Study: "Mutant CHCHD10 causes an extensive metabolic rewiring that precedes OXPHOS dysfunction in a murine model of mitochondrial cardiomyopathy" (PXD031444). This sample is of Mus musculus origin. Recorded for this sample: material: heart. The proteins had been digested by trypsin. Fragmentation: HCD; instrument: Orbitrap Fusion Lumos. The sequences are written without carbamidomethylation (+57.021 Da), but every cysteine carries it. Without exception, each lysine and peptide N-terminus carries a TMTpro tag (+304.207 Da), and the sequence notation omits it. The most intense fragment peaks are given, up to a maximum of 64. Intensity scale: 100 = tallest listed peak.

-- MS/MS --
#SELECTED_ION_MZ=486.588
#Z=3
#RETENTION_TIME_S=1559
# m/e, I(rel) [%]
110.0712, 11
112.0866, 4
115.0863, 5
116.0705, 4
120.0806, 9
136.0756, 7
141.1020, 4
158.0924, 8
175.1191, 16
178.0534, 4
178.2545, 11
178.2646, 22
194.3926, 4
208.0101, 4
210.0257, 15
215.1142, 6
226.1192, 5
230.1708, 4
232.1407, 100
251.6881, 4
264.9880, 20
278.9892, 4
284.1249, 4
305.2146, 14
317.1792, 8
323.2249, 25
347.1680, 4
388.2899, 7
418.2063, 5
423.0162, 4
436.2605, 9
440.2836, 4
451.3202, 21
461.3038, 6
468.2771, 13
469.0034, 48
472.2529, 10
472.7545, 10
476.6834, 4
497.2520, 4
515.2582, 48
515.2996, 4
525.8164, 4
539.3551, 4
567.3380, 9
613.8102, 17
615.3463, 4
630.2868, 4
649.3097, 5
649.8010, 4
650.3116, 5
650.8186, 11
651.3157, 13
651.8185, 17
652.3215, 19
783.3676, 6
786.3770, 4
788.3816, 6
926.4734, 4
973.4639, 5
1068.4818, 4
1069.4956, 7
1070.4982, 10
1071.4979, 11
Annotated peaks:
175.1191 y1 +R
232.1407 y2 +G
347.1680 y3 +D
418.2063 y4 +A
515.2582 y5 +P
630.2868 y6 +D
468.2771 b1 +Y
615.3463 b2 +F
472.2529 b5(2+) +GRD
613.8102 b8(2+) +PAD
158.0924 y1-NH3
215.1142 y2-NH3
497.2520 y5-H2O
926.4734 b5-NH3
440.2836 a1
284.1249 int DPA
112.0866 imm. R-NH3
120.0806 imm. F
136.0756 imm. Y
305.2146 tag ion
472.7545 b5(2+) M+1
Hits: {"YFGRDPADGR": 0.99}
Chemical formula: C58[13C]7H97N17[15N]2O19; Calculated monoisotopic mass: 1456.7384 Da; Matched intensity: 42%; Bond coverage: 8 of 9; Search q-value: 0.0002; Organism: Mus musculus; Residues the ladder does not order: G3-R4